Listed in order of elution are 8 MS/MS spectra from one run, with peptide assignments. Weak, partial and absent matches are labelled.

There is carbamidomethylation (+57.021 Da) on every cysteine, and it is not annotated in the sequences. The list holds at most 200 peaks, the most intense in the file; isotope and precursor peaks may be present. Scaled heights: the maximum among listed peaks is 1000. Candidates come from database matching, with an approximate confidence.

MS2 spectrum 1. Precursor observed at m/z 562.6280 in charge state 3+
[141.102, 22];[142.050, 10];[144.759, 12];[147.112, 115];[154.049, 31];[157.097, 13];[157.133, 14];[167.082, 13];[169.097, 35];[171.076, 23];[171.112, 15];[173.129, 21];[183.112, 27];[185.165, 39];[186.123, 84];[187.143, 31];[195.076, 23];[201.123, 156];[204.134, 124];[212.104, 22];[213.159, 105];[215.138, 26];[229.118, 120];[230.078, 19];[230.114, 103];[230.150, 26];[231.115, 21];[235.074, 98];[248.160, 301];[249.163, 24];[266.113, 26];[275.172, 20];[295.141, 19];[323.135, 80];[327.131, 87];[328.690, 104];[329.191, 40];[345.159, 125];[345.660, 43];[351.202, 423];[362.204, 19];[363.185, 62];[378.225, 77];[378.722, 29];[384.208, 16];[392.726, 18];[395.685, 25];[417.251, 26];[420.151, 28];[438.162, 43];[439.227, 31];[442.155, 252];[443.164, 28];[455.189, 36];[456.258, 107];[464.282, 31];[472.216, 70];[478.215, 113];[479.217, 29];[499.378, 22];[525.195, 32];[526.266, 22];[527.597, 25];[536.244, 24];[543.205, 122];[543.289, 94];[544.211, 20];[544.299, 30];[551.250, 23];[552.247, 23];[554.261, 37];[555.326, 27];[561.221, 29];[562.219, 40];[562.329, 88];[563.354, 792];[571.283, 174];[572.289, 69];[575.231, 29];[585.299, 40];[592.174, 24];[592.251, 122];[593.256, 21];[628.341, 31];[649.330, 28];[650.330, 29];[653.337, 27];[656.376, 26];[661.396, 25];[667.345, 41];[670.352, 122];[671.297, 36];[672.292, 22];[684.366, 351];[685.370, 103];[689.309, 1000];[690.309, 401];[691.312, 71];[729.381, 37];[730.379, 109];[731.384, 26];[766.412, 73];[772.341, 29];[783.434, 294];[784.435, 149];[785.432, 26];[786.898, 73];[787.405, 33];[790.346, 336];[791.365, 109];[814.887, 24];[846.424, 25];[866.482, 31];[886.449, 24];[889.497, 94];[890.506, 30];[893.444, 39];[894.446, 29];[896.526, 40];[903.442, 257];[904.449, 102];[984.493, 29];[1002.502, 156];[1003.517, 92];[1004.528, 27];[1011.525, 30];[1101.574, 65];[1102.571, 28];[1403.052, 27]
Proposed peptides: unknown

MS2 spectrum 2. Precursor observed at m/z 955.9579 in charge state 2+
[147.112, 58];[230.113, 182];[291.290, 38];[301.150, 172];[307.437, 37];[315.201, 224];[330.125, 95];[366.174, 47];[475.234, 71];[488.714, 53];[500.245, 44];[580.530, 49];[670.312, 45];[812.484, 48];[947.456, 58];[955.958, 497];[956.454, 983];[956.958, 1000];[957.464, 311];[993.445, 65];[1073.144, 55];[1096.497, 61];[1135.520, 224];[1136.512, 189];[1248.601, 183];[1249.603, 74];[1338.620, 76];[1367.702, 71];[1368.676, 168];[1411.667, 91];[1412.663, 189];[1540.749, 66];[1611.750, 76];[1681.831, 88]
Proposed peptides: not identified

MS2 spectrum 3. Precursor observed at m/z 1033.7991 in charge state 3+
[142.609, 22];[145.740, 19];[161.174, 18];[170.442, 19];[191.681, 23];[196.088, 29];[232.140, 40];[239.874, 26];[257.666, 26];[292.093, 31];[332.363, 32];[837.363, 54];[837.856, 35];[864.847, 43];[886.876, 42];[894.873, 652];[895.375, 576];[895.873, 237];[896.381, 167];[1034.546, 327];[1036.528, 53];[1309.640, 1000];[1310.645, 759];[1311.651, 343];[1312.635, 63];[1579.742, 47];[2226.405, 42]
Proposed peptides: none found

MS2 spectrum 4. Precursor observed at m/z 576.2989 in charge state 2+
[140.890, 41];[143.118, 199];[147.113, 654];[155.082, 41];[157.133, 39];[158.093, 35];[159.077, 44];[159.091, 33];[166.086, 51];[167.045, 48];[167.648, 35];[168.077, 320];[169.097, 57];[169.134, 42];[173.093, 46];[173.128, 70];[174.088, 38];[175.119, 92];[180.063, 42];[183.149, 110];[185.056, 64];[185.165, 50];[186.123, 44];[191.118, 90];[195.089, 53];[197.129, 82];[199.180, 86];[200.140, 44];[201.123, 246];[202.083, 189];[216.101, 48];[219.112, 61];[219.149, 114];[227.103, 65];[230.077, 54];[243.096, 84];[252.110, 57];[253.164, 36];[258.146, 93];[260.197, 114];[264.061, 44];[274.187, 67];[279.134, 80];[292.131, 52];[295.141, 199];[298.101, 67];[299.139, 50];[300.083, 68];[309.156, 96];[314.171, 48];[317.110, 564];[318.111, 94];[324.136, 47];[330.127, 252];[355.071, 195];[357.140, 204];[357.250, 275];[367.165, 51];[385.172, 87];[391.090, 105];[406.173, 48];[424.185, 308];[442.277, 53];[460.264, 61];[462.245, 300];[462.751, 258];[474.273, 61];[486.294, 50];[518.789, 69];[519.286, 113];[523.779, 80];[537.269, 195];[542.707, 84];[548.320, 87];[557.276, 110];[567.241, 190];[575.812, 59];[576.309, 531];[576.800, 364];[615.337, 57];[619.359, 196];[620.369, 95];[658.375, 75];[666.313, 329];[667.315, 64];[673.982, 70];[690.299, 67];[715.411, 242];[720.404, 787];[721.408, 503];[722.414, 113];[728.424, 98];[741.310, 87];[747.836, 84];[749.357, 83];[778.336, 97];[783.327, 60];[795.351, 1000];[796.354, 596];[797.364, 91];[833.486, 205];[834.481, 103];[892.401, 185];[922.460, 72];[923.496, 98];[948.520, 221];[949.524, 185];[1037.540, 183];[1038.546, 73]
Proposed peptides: unassigned

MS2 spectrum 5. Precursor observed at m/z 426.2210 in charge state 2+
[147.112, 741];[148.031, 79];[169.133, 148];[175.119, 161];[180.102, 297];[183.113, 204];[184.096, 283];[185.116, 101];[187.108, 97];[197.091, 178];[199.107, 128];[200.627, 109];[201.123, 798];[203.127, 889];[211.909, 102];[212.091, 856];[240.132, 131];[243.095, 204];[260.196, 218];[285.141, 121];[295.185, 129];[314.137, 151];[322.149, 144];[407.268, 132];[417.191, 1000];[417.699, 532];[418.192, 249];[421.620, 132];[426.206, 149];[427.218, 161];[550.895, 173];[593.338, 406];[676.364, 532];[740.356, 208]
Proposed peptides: unassigned

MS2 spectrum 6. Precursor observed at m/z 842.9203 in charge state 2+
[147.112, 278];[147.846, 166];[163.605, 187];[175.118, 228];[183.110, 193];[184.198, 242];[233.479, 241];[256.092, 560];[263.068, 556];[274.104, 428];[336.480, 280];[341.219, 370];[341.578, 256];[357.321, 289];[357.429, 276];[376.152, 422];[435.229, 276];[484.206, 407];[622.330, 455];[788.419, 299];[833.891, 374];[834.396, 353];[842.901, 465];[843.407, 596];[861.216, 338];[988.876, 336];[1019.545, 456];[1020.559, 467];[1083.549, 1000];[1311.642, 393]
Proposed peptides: unidentified

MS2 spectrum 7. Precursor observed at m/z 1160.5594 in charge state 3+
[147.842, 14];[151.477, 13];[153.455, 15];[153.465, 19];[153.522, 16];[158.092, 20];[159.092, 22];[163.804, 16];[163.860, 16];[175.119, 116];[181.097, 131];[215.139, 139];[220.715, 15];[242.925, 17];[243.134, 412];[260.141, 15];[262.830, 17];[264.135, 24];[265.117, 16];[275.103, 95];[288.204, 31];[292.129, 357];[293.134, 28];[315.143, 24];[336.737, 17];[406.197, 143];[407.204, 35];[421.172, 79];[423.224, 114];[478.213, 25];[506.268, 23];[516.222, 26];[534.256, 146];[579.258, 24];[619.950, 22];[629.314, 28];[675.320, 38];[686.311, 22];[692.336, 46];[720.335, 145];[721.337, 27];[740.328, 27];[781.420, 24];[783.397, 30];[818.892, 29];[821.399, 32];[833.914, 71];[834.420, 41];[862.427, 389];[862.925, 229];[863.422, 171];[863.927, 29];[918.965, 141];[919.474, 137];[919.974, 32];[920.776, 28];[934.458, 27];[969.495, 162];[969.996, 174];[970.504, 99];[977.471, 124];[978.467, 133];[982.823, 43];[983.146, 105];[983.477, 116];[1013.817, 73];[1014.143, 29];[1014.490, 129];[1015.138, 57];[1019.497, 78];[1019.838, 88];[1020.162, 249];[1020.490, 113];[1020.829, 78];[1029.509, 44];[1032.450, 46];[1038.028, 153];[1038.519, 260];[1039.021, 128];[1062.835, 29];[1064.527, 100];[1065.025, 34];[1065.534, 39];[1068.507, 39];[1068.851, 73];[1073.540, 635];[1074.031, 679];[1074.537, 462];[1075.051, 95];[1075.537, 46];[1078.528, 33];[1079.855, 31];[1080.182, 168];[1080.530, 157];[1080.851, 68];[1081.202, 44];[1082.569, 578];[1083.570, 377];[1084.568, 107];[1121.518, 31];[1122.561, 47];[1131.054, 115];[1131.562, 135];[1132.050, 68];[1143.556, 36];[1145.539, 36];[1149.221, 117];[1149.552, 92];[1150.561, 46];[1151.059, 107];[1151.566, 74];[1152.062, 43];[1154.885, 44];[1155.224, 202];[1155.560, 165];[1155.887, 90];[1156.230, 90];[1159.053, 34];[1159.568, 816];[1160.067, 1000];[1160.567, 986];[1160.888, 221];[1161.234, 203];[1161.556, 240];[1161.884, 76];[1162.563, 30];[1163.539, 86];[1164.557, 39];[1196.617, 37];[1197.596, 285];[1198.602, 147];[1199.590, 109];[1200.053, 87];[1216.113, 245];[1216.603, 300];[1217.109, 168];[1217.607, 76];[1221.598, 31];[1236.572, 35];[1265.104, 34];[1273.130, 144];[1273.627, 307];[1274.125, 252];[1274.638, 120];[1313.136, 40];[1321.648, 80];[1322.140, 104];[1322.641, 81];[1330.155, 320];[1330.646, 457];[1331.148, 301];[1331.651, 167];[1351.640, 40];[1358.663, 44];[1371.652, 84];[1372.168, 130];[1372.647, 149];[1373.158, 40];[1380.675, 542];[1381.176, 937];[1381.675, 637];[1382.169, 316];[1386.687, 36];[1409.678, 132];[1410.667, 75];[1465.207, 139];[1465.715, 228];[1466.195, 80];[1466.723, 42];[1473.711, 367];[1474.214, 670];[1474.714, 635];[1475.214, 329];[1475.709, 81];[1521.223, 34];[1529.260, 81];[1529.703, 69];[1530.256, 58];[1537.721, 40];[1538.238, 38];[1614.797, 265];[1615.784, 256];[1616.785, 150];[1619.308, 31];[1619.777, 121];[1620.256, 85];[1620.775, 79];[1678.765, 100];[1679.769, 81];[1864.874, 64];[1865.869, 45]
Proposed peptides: none found

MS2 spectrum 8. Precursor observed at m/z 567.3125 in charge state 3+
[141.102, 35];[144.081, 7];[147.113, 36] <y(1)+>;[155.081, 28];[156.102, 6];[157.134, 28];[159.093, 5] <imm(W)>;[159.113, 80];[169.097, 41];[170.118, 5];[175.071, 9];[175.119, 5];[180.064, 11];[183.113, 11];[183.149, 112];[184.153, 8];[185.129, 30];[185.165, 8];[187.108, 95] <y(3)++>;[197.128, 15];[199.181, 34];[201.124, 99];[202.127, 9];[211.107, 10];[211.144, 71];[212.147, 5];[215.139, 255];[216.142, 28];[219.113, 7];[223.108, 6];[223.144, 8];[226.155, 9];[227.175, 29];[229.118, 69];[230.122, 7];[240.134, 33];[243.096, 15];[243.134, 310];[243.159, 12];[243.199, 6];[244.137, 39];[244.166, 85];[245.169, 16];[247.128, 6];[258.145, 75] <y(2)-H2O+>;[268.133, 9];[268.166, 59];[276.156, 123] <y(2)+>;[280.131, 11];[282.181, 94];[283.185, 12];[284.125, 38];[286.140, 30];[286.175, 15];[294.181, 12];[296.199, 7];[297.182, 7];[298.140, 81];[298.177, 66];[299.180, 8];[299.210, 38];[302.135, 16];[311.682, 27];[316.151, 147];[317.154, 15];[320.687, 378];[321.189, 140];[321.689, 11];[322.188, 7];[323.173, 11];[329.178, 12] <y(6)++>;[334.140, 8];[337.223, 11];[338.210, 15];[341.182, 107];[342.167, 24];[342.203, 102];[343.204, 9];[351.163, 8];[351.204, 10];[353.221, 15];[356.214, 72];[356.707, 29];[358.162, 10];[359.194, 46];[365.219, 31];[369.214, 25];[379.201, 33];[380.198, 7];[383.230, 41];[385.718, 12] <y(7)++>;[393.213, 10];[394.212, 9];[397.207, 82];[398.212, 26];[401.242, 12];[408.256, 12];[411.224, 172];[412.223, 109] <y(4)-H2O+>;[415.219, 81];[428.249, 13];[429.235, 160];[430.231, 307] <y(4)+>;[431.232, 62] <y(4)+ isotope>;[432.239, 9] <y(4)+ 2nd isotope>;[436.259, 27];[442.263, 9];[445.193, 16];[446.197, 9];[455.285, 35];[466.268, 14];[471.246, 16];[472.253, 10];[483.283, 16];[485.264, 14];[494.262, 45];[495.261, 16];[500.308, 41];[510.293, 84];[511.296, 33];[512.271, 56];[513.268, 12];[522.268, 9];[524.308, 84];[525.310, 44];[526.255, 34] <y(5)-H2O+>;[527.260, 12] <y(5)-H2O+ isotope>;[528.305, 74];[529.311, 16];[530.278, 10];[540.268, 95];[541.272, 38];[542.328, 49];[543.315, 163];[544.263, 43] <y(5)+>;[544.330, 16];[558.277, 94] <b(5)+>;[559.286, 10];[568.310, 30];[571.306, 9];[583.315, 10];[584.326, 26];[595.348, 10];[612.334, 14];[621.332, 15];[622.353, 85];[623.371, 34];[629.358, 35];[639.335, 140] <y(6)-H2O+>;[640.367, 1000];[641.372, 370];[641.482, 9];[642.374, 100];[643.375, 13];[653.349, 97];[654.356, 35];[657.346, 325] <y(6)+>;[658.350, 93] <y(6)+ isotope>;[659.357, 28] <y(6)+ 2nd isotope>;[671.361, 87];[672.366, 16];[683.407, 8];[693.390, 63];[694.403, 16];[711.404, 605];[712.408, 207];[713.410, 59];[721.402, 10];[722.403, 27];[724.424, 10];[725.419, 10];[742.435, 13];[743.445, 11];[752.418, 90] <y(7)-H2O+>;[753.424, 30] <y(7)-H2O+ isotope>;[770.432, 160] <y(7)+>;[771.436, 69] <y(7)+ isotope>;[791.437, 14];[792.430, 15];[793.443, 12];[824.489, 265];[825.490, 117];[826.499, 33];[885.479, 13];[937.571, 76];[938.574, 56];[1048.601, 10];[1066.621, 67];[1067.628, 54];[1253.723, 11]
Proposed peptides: {"WNSAVPFKILNGPEK": "tentative, 40%", "TDDIIKEILSQVEVP isolated at M+1": "doubtful, 10%"}

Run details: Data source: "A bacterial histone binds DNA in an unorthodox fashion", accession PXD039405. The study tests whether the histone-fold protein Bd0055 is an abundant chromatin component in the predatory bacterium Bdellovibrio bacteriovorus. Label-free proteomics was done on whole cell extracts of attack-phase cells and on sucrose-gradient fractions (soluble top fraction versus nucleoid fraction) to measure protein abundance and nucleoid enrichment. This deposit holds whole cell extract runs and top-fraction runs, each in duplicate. Recorded for this sample: organism: Bdellovibrio bacteriovorus; material: cells; extract: whole cell extract; method: Q Exactive, HCD, 120 min gradient. Cleavage enzyme: trypsin. Fragmentation | HCD.